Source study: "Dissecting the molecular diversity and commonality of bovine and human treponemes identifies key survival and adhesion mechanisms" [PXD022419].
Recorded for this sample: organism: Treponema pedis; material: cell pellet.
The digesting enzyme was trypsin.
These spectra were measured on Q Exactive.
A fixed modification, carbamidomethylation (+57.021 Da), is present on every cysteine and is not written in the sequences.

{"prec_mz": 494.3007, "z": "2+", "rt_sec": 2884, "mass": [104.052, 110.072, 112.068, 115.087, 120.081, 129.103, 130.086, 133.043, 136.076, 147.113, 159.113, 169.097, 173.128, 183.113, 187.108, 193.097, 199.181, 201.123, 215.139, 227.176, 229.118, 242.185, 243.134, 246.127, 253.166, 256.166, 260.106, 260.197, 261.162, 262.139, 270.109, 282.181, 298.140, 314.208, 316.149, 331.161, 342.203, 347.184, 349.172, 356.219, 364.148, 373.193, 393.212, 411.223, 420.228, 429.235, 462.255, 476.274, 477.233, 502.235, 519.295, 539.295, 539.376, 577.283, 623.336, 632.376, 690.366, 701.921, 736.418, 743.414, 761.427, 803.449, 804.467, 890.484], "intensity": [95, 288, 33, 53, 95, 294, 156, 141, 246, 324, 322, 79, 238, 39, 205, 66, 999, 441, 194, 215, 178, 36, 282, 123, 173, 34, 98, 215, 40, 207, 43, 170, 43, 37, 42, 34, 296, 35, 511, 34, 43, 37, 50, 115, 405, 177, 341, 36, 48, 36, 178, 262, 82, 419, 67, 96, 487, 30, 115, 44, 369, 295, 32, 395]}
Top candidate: LIEIVCLK, probability 0.99
Mods: only the fixed ones | Precursor error: +3.4 ppm | Intensity explained: 34% | Cleavages seen: 6 of 7 | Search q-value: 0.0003 | Observed mass: 986.587 Da
Identified fragments: y1-H2O at 129.103 | y1-NH3 at 130.086 | C(cam) immonium at 133.043 | y1 at 147.113 | a2 at 199.181 | b2 at 227.176 | y2-H2O at 242.185 | y2 at 260.197 | internal-EIV at 342.203 | b3 at 356.219 | internal-IVC at 373.193 | y3 at 420.228 | internal-EIVC at 502.235 | y4 at 519.295 | y5 at 632.376 | y6-H2O at 743.414 | y6 at 761.427